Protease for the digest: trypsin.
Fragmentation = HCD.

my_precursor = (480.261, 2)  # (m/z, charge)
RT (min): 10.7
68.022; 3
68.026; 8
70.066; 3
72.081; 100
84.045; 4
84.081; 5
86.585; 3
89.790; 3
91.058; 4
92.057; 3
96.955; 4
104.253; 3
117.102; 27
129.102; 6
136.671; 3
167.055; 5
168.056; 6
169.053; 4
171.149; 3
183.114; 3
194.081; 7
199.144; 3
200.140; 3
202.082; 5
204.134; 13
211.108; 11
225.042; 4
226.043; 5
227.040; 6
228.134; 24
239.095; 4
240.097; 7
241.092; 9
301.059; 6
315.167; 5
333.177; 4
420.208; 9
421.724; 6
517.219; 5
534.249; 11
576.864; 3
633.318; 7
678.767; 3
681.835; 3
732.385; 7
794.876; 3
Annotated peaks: y2 (204.13); y3 (333.18); y4 (420.21); y5 (534.25); y6 (633.32); y7 (732.39); b2 (228.13); y1-H2O (129.10); y3-H2O (315.17); y5-NH3 (517.22); y8-H2O 2+ (421.72); b2-NH3 (211.11); a2 (200.14); internal VV-CO (171.15); internal VV (199.14); internal NS (202.08); imm V (72.08); imm E-H2O (84.05); imm K-NH3 (84.08)
Sequence: VQVVNSEGK, 0.99
Modifications: none | Calculated mass: 958.5084 Da | Cleavages seen: 6 of 8 | Stretches of unproven order: V1-Q2, G8-K9